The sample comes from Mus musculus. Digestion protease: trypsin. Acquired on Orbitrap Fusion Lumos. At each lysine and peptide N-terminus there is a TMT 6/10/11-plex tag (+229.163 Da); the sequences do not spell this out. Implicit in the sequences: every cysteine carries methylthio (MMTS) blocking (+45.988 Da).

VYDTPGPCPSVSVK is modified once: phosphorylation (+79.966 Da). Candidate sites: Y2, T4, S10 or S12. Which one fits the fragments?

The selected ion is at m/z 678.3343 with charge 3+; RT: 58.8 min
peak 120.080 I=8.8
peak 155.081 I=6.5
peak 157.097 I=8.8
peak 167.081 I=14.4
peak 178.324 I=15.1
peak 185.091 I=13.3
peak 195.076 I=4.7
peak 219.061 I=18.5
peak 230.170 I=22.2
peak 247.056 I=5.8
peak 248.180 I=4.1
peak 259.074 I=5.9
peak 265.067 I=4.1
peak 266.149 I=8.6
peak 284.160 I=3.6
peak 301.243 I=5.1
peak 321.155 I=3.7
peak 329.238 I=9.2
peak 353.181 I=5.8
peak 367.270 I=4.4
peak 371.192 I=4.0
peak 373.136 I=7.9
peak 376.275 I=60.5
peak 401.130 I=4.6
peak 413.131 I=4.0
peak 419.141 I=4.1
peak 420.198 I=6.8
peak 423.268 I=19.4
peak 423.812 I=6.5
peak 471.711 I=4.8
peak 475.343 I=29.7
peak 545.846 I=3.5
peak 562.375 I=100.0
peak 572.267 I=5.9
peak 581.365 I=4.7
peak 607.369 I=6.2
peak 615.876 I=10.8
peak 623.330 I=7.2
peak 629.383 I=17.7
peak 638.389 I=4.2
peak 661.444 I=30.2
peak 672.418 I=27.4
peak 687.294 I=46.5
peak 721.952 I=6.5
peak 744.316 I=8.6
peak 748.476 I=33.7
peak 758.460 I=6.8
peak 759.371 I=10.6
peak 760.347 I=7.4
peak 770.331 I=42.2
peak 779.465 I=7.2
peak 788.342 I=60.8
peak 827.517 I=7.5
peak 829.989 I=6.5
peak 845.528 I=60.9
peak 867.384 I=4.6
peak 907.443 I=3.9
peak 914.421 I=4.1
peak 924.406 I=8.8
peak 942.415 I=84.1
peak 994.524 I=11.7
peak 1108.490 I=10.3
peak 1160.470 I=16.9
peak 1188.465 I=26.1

The peptide is VY(ph)DTPGPCPSVSVK, with the modification on Y2. On the basis of b2 at 572.267 and b3 at 687.294, the site that fits is Y2, not T4. Ion(s) b4 at 788.342, y6 at 845.528 and b6 at 942.415: match for Y2, no match for S10. Y2 accounts for y3 at 562.375, y6 at 845.528 and b6 at 942.415, which S12 cannot do.

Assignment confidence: confident
Peak assignments: 155.081 -> internal PG, 157.097 -> internal PS-CO, 167.081 -> internal PS-H2O, 185.091 -> internal PS, 219.061 -> internal PC-CO, 230.170 -> tag ion, 247.056 -> internal PC, 266.149 -> internal PSV-H2O, 284.160 -> internal PSV, 301.243 -> a1, 329.238 -> b1, 353.181 -> internal TPGP, 371.192 -> internal PSVS, 376.275 -> y1, 401.130 -> internal PGPC, 423.268 -> y6^2+, 475.343 -> y2, 562.375 -> y3, 572.267 -> b2, 623.330 -> y10^2+, 661.444 -> y4, 687.294 -> b3, 748.476 -> y5, 760.347 -> a4, 770.331 -> b4-H2O, 788.342 -> b4, 827.517 -> y6-H2O, 845.528 -> y6, 867.384 -> b5-H2O, 914.421 -> a6, 924.406 -> b6-H2O, 942.415 -> b6, 994.524 -> y7, 1160.470 -> a8, 1188.465 -> b8